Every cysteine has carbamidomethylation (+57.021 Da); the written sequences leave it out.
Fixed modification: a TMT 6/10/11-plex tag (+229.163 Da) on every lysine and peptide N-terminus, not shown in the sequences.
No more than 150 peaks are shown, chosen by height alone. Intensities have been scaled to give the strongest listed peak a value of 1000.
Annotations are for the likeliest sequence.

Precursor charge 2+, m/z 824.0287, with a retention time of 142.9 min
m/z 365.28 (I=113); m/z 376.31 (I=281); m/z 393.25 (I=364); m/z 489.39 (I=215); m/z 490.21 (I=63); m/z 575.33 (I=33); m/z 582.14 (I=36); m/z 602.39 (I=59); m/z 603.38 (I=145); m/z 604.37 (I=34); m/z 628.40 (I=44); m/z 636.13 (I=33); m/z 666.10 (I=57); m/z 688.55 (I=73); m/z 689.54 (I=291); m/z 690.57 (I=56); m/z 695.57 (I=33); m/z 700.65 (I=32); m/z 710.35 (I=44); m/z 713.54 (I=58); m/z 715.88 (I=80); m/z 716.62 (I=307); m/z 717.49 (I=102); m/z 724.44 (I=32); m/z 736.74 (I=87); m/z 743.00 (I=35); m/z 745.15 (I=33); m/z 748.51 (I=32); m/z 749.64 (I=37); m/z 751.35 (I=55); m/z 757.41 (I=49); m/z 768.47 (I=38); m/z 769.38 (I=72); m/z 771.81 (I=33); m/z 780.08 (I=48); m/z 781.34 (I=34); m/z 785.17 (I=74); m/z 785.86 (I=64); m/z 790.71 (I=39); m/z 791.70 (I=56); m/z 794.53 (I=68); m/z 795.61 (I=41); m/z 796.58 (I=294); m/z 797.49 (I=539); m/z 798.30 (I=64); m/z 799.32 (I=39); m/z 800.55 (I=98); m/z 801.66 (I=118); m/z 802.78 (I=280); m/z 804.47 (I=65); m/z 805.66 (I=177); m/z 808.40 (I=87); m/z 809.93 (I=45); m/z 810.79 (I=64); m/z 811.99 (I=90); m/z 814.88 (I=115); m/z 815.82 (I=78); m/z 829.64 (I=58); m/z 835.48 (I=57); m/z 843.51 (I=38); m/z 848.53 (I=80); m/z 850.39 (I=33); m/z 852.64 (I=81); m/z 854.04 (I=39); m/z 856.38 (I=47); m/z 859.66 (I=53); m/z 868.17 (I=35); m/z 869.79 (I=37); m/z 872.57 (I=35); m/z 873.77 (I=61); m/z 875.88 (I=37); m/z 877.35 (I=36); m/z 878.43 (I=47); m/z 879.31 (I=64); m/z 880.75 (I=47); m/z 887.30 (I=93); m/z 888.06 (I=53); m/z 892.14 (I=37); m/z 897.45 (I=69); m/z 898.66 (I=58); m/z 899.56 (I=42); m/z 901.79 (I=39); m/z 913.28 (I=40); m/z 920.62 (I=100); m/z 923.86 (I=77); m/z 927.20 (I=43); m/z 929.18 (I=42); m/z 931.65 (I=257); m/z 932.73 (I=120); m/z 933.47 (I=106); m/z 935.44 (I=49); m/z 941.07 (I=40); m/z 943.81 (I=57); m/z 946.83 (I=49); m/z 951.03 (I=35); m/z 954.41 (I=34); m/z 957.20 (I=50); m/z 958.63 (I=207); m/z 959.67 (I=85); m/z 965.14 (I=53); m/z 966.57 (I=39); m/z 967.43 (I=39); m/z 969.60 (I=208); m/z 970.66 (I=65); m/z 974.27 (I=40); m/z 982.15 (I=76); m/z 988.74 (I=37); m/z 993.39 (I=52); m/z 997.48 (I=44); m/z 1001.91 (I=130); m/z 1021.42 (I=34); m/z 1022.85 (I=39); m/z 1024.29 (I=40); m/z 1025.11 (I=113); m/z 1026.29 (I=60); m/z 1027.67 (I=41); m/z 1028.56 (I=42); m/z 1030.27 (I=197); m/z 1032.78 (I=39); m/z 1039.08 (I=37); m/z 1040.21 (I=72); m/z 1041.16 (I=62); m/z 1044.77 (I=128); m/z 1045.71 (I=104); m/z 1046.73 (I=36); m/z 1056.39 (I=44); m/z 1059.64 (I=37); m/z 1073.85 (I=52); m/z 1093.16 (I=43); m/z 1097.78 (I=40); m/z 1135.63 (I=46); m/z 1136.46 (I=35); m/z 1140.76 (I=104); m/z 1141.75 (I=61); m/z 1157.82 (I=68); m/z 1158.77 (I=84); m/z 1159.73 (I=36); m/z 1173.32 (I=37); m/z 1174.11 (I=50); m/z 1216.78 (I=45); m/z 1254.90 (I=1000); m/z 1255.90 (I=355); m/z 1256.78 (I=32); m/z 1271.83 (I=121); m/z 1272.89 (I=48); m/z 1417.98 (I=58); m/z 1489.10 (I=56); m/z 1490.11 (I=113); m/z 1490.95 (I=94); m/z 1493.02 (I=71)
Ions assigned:
y1	376.31
y2	489.39
y4	689.54
y6	931.65
y7	1044.77
y8	1157.82
y9	1254.90
b1	393.25
b3	603.38
b4	716.62
b5	829.64
b6	958.63
b8	1158.77
b9	1271.83
y5-H2O	800.55
a1	365.28
a4	688.55
b8-H2O or y8-NH3	1140.76
precursor-H2O^2	814.88
b3 13C	604.37
y4 13C	690.57
b4 13C	717.49
y6 13C	932.73
b6 13C	959.67
b8 13C	1159.73
y9 13C	1255.90
b9 13C	1272.89
Proposed peptides:
* YPLLLESIIK [99%]
Mods: only the fixed ones | Elemental formula: C74[13C]8H137N13[15N]2O19 | Monoisotopic mass: 1646.0424 Da | Bond coverage: 8 of 9 | Precursor neutral mass: 1646.043 Da | Order not fixed by the main ion series: S7-I8

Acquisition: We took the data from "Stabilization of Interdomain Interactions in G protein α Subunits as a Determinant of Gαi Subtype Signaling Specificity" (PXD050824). Organism: Homo sapiens. Enzyme used for proteolysis: trypsin. The instrument in this experiment was Orbitrap Fusion; ions were fragmented by CID. Low-resolution MS/MS; allow 0.5 m/z on fragment masses.